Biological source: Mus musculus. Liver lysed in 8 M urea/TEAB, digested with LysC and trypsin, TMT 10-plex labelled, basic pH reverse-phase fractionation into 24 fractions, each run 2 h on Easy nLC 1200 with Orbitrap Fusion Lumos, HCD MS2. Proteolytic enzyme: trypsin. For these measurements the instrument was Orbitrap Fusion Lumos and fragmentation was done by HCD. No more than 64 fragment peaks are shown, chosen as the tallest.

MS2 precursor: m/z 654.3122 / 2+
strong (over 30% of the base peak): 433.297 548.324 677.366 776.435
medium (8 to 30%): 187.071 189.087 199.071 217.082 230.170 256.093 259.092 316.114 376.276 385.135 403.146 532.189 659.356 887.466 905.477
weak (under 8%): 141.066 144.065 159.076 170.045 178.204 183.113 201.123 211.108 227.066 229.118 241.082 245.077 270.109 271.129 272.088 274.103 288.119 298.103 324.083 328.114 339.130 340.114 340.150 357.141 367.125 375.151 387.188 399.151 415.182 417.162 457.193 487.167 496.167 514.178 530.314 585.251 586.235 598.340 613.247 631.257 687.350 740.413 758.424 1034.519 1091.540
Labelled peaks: y(1) +K(tmt) at 376.28, y(2) +G at 433.30, y(3) +D at 548.32, y(4) +E at 677.37, y(5) +V at 776.44, y(6) +E at 905.48, y(7) +E at 1034.52, y(8) +G at 1091.54, b(2) +DT at 217.08, b(3) +G at 274.10, b(4) +E at 403.15, b(5) +E at 532.19, b(6) +V at 631.26, y(3)-H2O at 530.31, y(4)-H2O at 659.36, y(5)-H2O at 758.42, y(6)-H2O at 887.47, b(2)-H2O at 199.07, b(3)-H2O at 256.09, b(4)-H2O at 385.14, b(5)-H2O at 514.18, b(6)-H2O at 613.25, a(2) at 189.09, a(4) at 375.15, internal-TG-H2O at 141.07, internal-TG at 159.08, internal-GE at 187.07, internal-EV-CO at 201.12, internal-EV-H2O at 211.11, internal-ED-H2O at 227.07, internal-EV at 229.12, internal-EE-H2O at 241.08, internal-ED at 245.08, internal-EE at 259.09, internal-TGE-H2O at 270.11, internal-TGE at 288.12, internal-GEE-H2O at 298.10, internal-GEE at 316.11, internal-GEEV at 415.18, internal-TGEE at 417.16, whole tag at 230.17
Call: DTGEEVEDGK(tmt) [99%]
PTMs: a TMT 6/10/11-plex tag on K10 | Elemental formula: C50[13C]4H87N12[15N]O24 | Precursor mass error: +0.5 ppm | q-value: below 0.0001 | Source protein: High mobility group nucleosome-binding domain-containing protein 5 (Hmgn5, Q9JL35) | Position in protein: 143-152 | Species: Mus musculus | Neutral mass: 1306.610 Da | Residues whose order the peaks leave open: D1-T2